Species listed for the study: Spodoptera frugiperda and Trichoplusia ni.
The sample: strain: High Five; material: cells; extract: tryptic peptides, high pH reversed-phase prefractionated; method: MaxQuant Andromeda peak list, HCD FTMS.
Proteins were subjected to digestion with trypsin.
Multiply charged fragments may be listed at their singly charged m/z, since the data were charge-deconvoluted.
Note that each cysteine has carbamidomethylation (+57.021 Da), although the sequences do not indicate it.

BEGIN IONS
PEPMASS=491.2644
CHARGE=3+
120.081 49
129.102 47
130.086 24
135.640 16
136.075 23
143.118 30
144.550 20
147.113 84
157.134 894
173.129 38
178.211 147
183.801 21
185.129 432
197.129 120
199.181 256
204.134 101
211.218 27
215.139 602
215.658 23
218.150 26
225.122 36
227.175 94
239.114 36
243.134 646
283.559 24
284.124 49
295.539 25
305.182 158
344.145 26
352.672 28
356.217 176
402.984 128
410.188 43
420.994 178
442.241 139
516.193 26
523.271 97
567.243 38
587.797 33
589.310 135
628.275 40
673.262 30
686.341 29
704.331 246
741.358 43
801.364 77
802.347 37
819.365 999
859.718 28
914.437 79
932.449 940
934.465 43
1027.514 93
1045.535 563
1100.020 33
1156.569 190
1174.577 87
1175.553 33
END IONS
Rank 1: ALLELLDDFHTGK
Probability correct: 99%
Lower-ranked matches: nothing close
Modified residues: none; Chemical formula: C67H106N16O21; Monoisotopic mass: 1470.7718 Da; Share of listed intensity explained: 84%; Backbone bonds with an ion: 11 of 12; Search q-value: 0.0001; Neutral mass: 1470.771 Da
Fragment ions: 147.113 y1, 204.134 y2, 305.182 y3, 442.241 y4, 589.310 y5, 704.331 y6, 352.672 y6^2+, 819.365 y7, 410.188 y7^2+, 932.449 y8, 1045.535 y9, 523.271 y9^2+, 1174.577 y10, 587.797 y10^2+, 185.129 b2, 129.102 y1-18, 130.086 y1-17, 914.437 y8-18, 1027.514 y9-18, 1156.569 y10-18, 157.134 a2, 199.181 internal-LL-28, 215.139 internal-LE-28, 225.122 internal-LE-18, 227.175 internal-LL, 239.114 internal-HT, 243.134 internal-LE, 344.145 internal-LDD, 356.217 internal-LLE, 120.081 imm(F)